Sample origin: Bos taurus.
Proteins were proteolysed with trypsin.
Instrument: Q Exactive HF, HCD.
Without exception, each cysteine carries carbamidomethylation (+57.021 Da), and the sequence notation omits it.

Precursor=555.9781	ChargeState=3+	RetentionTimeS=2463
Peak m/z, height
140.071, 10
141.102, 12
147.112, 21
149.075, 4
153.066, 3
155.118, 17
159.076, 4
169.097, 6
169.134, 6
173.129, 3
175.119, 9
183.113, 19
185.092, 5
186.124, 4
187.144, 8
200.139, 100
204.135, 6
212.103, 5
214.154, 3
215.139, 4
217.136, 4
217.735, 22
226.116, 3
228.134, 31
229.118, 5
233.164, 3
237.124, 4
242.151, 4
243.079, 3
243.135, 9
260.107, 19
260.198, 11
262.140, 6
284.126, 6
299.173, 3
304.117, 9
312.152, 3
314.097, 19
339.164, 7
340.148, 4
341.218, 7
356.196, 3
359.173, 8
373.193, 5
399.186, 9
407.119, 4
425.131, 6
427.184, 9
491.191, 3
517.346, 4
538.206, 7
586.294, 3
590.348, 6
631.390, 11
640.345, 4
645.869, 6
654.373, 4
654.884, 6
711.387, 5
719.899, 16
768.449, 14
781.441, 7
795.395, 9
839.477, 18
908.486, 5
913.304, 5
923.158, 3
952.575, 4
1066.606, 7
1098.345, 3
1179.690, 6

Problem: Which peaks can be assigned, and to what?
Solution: 147.112 (y1 +K), 517.346 (y4 +TLR), 631.390 (y5 +N), 768.449 (y6 +H), 839.477 (y7 +A), 952.575 (y8 +L), 1066.606 (y9 +N), 1179.690 (y10 +L), 590.348 (y10^2), 654.373 (y11^2 +Q), 719.899 (y12^2 +M), 228.134 (b2 +NL), 359.173 (b3 +M), 645.869 (y11-NH3^2), 711.387 (y12-NH3^2), 200.139 (a2), 187.144 (int TL-CO), 214.154 (int QL-CO), 215.139 (int TL), 242.151 (int QL), 260.107 (int MQ), 341.218 (int LNL)

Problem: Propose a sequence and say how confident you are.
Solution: NLMQLNLAHNTLRK
Match probability: 0.99

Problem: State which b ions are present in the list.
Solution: b2 and b3.